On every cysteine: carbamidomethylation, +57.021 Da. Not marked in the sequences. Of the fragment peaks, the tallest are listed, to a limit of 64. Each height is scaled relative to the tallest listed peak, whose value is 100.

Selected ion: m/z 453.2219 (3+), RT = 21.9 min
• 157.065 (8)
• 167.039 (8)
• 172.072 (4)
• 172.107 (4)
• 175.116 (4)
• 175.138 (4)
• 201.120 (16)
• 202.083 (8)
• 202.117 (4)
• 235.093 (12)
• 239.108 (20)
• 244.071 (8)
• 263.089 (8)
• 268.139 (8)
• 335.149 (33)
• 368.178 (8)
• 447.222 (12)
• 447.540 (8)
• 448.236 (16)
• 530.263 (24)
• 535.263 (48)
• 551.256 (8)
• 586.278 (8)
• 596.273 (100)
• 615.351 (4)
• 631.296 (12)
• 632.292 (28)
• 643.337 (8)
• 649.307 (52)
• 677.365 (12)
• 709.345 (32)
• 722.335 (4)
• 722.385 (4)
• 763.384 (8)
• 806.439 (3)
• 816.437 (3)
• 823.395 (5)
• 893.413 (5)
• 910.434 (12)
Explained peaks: 596.273 -> b5; 649.307 -> y5; 535.263 -> y4; 335.149 -> y2; 709.345 -> b6; 632.292 -> y5-NH3; 448.236 -> y3; 910.434 -> b8; 447.222 -> precursor-H2O+++; 631.296 -> y5-H2O; 202.083 -> internal-NS; 268.139 -> y4++; 447.540 -> precursor-NH3+++; 823.395 -> b7; 893.413 -> b8-NH3; 175.116 -> y1
Best hit: THLDEINSICR
Confidence: secure, 99%
Competing matches: n/a
Molecular formula: C55H92N18O20S
Calculated monoisotopic mass: 1356.6456 Da
Mass error: -1.3 ppm
Intensity explained: 67%
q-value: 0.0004
Protein: BTB/POZ domain-containing protein At3g09030 (LOC101491835, A0A3Q7YDS8)
Order taken from the database: T1-E5

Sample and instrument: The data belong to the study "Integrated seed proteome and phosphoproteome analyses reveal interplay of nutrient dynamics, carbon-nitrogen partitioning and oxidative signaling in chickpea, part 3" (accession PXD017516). Sample: Cicer arietinum. Protease used: trypsin. Spectra from TripleTOF 6600.